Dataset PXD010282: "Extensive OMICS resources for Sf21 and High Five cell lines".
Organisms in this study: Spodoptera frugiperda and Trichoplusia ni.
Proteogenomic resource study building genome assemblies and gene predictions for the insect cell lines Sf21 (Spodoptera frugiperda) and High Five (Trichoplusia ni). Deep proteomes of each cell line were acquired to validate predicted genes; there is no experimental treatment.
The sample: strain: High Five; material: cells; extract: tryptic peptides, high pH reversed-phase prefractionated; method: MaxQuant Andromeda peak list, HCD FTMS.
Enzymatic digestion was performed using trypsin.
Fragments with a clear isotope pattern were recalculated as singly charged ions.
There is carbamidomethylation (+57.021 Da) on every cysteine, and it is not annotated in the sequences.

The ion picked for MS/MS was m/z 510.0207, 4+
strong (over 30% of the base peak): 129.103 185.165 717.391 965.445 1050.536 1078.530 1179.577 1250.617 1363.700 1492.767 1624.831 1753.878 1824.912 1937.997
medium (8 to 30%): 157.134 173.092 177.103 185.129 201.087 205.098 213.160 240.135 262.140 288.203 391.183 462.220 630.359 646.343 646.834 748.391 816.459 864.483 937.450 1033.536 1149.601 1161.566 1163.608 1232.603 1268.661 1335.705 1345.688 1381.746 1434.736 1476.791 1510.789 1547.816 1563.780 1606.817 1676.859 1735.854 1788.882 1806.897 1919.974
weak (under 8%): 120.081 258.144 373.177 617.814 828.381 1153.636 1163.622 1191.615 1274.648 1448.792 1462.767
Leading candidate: VLAENEIDRHLTAIAEKD [0.99]
Modified residues: none | Molecular formula: C87H145N25O31 | Calculated monoisotopic mass: 2036.0538 Da | Precursor mass error: -0.1 ppm | Share of listed intensity explained: 47% | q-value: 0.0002 | Source protein: Proteasome subunit alpha type (LOC113498313, A0A7E5W0F4) | Position in protein: 229-246 | Precursor neutral mass: 2036.054 Da | Residues whose order the peaks leave open: R9-T12, K17-D18
Explained peaks: 1824.912 is y16 | 185.165 is a2 | 1624.831 is y14 | 1753.878 is y15 | 1937.997 is y17 | 1492.767 is y13-H2O | 262.140 is y2 | 1806.897 is y16-H2O | 462.220 is y4 | 1381.746 is y12 | 213.160 is b2 | 240.135 is int(EK-H2O) | 1510.789 is y13 | 173.092 is int(TA) | 201.087 is int(AE) | 1735.854 is y15-H2O | 1606.817 is y14-H2O | 646.343 is y6 | 185.129 is int(LA) | 1268.661 is y11 | 157.134 is int(LA-CO) | 1919.974 is y17-H2O | 391.183 is y3 | 1153.636 is y10 | 373.177 is y3-H2O | 258.144 is int(EK) | 1462.767 is b13